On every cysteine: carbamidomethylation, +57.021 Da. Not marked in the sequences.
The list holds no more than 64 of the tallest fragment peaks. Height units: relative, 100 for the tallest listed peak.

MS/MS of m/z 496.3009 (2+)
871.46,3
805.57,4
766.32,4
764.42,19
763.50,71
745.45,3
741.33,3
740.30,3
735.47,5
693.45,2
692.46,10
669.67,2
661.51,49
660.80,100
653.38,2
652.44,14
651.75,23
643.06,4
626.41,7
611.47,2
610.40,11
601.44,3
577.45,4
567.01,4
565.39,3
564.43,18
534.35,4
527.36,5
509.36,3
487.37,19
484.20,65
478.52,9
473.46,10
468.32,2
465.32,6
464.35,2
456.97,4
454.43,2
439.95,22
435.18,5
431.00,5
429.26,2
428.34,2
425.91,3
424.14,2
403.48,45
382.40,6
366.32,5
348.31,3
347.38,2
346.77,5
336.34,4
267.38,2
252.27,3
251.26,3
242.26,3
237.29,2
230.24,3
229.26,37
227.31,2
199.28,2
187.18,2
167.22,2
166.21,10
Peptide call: GELKVVHPL
Confidence: near certain, 99%
Also possible: none
Formula: C46H78N12O12
Calculated mass: 990.5862 Da
Mass error: +1.0 ppm
Explained intensity: 40%
Organism: Homo sapiens
Residues the ladder does not order: G1-E2, P8-L9
Marked peaks:
m/z 187.18: b2
m/z 229.26: y2
m/z 346.77: y6(2+)
m/z 348.31: y3-H2O
m/z 366.32: y3
m/z 403.48: y7(2+)
m/z 428.34: b4
m/z 465.32: y4
m/z 487.37: prec-H2O(2+)
m/z 509.36: b5-H2O
m/z 527.36: b5
m/z 564.43: y5
m/z 565.39: y5 iso1
m/z 626.41: b6
m/z 692.46: y6
m/z 693.45: y6 iso1
m/z 735.47: a7
m/z 745.45: b7-H2O
m/z 763.50: b7
m/z 764.42: b7 iso1
m/z 805.57: y7

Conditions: The sample analysed here came from Homo sapiens. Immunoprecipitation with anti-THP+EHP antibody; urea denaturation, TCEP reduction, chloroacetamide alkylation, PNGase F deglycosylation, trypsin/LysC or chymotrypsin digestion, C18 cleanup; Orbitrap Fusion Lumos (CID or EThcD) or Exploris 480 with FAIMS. Recorded for this sample: method: Orbitrap Fusion Lumos, chymotrypsin digest, CID. enzyme=chymotrypsin. The spectra were recorded with CID fragmentation. Fragment masses are of low resolution, good to about 0.5 m/z.